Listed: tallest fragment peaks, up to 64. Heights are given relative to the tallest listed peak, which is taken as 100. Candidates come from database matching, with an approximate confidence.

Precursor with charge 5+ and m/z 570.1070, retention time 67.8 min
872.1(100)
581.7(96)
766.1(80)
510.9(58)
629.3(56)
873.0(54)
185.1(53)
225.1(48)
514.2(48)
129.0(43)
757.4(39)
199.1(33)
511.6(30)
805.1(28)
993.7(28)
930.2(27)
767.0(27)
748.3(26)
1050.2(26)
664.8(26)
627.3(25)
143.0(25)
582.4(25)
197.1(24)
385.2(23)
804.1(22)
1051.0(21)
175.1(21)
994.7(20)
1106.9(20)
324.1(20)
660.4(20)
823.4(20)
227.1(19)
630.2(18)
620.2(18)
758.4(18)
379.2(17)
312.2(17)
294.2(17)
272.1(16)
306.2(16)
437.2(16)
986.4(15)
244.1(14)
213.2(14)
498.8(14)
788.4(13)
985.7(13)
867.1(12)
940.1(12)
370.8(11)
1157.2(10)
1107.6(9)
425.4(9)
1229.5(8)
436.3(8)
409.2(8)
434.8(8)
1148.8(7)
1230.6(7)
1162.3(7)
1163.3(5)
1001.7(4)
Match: IVSHPTLLQDPDVREFLEKDELPR
Conf.: low
Competing matches: IVSHPTLIQDPDVREFLEKDELPR [low]
Observed mass: 2845.499 Da
Explained peaks, assuming the first:
| m/z | ion |
|---|---|
| 175.1 | y1+ |
| 185.1 | a2+ |
| 213.2 | b2+ |
| 272.1 | y2+ |
| 379.2 | y6++ |
| 385.2 | y3+ |
| 409.2 | a4+ |
| 434.8 | y7-H2O++ |
| 437.2 | b4+ |
| 510.9 | y12+++ |
| 514.2 | y4+ |
| 581.7 | y14+++ |
| 620.2 | y15+++ |
| 629.3 | y5+ |
| 630.2 | y5+ iso1 |
| 748.3 | b7+ |
| 757.4 | y6+ |
| 758.4 | y6+ iso1 |
| 766.1 | y12++ |
| 804.1 | y20+++ |
| 823.4 | y13++ |
| 872.1 | y14++ |
| 993.7 | y16++ |
| 1050.2 | y17++ |
| 1106.9 | y18++ |
| 1148.8 | y19-NH3++ |
| 1157.2 | y19++ |

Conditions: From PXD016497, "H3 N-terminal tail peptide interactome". Sampled organism(s): Xenopus laevis. Sample details: material: egg extract; extract: biotinylated H3.3 N-terminal tail peptide pull-down, streptavidin beads. For digestion, trypsin was used. Mass spectrometer Orbitrap Fusion, fragmentation HCD. Fragment masses are of low resolution, good to about 0.5 m/z.